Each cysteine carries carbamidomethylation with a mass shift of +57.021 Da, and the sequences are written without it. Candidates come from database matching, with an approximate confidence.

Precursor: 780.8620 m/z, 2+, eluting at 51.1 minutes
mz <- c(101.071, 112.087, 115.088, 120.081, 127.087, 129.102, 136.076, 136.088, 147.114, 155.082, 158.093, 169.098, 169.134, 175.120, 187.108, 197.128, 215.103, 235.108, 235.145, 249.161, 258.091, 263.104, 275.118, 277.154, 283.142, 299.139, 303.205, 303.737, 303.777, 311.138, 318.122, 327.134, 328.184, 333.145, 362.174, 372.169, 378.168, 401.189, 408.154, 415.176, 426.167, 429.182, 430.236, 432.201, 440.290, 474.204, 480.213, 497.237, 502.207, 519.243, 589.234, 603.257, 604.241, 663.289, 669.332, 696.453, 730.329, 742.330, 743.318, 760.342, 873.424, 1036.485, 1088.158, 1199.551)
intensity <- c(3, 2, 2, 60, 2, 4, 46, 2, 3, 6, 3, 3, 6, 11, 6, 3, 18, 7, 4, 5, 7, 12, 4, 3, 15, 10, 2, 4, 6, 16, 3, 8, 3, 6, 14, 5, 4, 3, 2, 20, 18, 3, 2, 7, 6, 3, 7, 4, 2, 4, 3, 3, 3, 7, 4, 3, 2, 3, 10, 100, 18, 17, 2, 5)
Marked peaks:
112.087 R-17 immonium
120.081 F immonium
127.087 int(PG-28)
136.076 Y immonium
155.082 int(PG)
158.093 y1-17
175.120 y1
187.108 a2
215.103 b2
235.108 int(DF-28)
249.161 int(YL-28)
258.091 int(PC)
263.104 int(DF)
277.154 int(YL)
299.139 int(YY-28)
311.138 int(FY)
318.122 y2-17
327.134 int(YY)
362.174 b3
415.176 y3-17
426.167 int(DFY)
432.201 y3
474.204 int(FYY)
502.207 y4-17
519.243 y4
589.234 y5-17
663.289 y6
742.330 y7-18
743.318 y7-17
760.342 y7
873.424 y8
1036.485 y9
1199.551 y10
Match: VDFYYLPGSSPCR (confident, 99%)
Molecular formula: C71H101N17O21S | Monoisotopic mass: 1559.7079 Da | Precursor error: +1.0 ppm | Matched intensity: 79% | Bonds covered: 9 of 12 | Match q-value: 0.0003

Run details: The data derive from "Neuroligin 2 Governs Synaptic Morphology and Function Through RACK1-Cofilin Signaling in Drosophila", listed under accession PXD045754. This one is from Drosophila melanogaster. The study asks how Drosophila Neuroligin 2 (DNlg2) controls F-actin assembly at the neuromuscular junction. Mass spectrometry was used to find DNlg2-interacting proteins. One experiment used GFP-Trap pull-down of EGFP-tagged DNlg2 against a GFP-only control. The other used GST pull-downs of the extracellular and intracellular DNlg2 fragments incubated with adult fly head lysate. Sample conditions: extract: affinity pull-down. Digestion: trypsin. Spectra were acquired by HCD fragmentation; the instrument was Q Exactive.